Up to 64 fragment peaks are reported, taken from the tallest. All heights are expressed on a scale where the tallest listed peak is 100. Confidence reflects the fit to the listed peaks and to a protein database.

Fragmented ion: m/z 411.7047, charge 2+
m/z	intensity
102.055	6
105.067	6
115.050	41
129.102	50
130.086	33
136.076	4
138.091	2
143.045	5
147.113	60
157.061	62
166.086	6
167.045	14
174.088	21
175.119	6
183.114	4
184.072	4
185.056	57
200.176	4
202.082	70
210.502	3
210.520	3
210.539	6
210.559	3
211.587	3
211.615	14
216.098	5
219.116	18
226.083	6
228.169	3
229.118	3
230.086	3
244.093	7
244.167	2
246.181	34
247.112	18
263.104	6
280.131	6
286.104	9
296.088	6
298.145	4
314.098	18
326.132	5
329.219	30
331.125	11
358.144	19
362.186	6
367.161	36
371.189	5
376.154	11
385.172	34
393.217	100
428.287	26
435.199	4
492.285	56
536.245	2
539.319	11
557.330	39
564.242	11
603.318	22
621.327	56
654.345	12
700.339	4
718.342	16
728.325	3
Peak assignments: y3+ (393.217), b2+ (202.082), y1+ (147.113), b2-NH3+ (185.056), y4+ (492.285), y5+ (621.327), y1-H2O+ (129.102), y5-CH4SO+ (557.330), y2+ (246.181), y1-NH3+ (130.086), y3-CH4SO+ (329.219), y4-CH4SO+ (428.287), y5-H2O+ (603.318), a2+ (174.088), int. EVM[Oxidation]-H2O (358.144), b3-NH3+ (314.098), int. VM[Oxidation]-CO (219.116), int. VM[Oxidation] (247.112), y6-NH3+ (718.342), b3+ (331.125), int. EVM[Oxidation] (376.154), int. NE (244.093), immonium E (102.055), int. NE-H2O (226.083), int. NE-CO (216.098), b2-H2O+ (184.072), int. EV (229.118), y2-H2O+ (228.169)
Best hit: SNEVM[Oxidation]VK (high, 99%)
Formula: C33H59N9O13S | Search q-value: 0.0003 | Protein match: Glutamine synthetase (glnA, P12425) | Protein positions: 401-407 | Organism: Bacillus subtilis | Order not shown by the fragments: S1-N2

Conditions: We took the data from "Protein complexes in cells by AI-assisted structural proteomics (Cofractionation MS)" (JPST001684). The sample analysed here came from Bacillus subtilis subsp. subtilis str. 168. Conditions of this sample: strain: 168. The protease here was trypsin. Measured on Q Exactive.